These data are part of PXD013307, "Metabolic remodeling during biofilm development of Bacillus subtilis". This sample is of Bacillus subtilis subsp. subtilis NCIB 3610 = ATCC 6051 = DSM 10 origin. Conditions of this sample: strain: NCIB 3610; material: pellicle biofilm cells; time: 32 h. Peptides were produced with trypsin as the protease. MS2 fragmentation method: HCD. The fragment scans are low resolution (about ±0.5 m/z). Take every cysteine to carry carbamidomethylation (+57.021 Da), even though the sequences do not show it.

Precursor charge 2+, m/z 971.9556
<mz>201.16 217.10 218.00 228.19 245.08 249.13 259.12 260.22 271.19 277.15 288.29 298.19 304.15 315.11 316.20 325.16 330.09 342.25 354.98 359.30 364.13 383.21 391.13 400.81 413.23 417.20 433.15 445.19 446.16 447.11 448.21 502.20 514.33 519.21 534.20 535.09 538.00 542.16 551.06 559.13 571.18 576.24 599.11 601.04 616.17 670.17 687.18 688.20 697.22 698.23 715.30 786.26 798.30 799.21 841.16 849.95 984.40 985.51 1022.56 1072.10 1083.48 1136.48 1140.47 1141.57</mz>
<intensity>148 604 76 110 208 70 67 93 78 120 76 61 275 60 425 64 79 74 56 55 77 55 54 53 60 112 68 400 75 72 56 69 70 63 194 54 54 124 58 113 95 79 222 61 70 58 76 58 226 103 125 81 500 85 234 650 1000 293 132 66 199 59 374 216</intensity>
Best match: MIPAFENGVWTYTEER 99%
Modifications: none; Elemental formula: C88H127N21O27S; Monoisotopic mass: 1941.8931 Da; Mass error: +1.8 ppm; Explained intensity: 57%; Bond coverage: 11 of 15; From protein: Streptothricin acetyltransferase A (satA, P37506); Location: 26-41; Protein's organism: Bacillus subtilis
Assignments: 217.10 is a2; 245.08 is b2; 304.15 is y2; 325.16 is b3-NH3; 342.25 is b3; 413.23 is b4; 433.15 is y3; 534.20 is y4; 535.09 is y4 13C; 542.16 is b5-H2O or y8^2+; 571.18 is y9^2+; 697.22 is y5; 698.23 is y5 13C; 786.26 is b7-NH3; 798.30 is y6; 799.21 is y6 13C; 849.95 is y14^2+; 984.40 is y7; 985.51 is y7 13C; 1083.48 is y8; 1140.47 is y9; 1141.57 is y9 13C